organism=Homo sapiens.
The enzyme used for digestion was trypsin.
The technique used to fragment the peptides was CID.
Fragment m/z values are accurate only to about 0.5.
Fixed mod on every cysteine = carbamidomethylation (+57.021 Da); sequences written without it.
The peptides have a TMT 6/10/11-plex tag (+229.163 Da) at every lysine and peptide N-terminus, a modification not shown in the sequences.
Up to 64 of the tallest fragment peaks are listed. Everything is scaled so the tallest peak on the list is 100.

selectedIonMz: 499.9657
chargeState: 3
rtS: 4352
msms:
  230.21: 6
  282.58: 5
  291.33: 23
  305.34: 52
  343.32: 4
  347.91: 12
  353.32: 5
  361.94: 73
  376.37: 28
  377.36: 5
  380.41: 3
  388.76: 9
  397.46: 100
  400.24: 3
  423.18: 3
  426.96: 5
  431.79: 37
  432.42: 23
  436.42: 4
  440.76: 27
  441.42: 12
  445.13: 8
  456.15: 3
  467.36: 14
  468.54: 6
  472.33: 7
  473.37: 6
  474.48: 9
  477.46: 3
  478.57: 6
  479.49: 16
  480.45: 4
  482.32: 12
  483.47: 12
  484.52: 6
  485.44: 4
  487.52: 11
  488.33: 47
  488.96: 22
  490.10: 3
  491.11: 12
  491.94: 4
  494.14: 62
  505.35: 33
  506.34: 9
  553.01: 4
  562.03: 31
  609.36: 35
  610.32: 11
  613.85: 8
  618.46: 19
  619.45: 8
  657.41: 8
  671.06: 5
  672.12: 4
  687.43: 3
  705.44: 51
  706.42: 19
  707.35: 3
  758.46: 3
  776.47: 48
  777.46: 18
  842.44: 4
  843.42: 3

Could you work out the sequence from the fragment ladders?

Precursor at m/z 499.9657 and 3+, hence neutral mass 1496.875 Da.

The y series goes from the C-terminus, and its starting value is water plus a proton (19.018):
y1 376.37: +357.35 = K(+229.16)
y2 505.35: +128.98 = E
y3 618.46: +113.11 = L/I
y4 705.44: +86.98 = S
y5 776.47: +71.03 = A
From the last y ion to the whole peptide (MH+): 721.41 = an unread stretch

For the b series, read from the N-terminus and start from a proton (1.007):
b2 472.33: +471.32 = a gap that fits E + L/I, or N + Q, after taking off the terminal +229.16 (order open)
b3 609.36: +137.03 = H

b 609.36 plus y 776.47 differs from the neutral mass plus two protons by 113.06 = L/I

So far the sequence reads (471.32 Da)HLASLEK, with masses in place of the unread parts. L = Leu or Ile.

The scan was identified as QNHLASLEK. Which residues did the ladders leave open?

471.32: (+229.16)-QN, 471.264 by calculation
The peptide's calculated mass is 1496.872 Da.

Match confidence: firm, 99%
Ion assignments:
m/z 305.34: b_3 2+
m/z 361.94: b_4 2+
m/z 376.37: y_1
m/z 377.36: y_1 isotope
m/z 397.46: b_5 2+
m/z 431.79: b_6-H2O 2+
m/z 440.76: b_6 2+
m/z 472.33: b_2
m/z 488.33: b_7-H2O 2+ or y_2-NH3
m/z 494.14: prec-H2O 3+
m/z 505.35: y_2
m/z 506.34: y_2 isotope
m/z 562.03: b_8 2+
m/z 609.36: b_3
m/z 610.32: b_3 isotope
m/z 618.46: y_3
m/z 619.45: y_3 isotope
m/z 687.43: y_4-H2O
m/z 705.44: y_4
m/z 706.42: y_4 isotope
m/z 758.46: y_5-H2O
m/z 776.47: y_5
m/z 777.46: y_5 isotope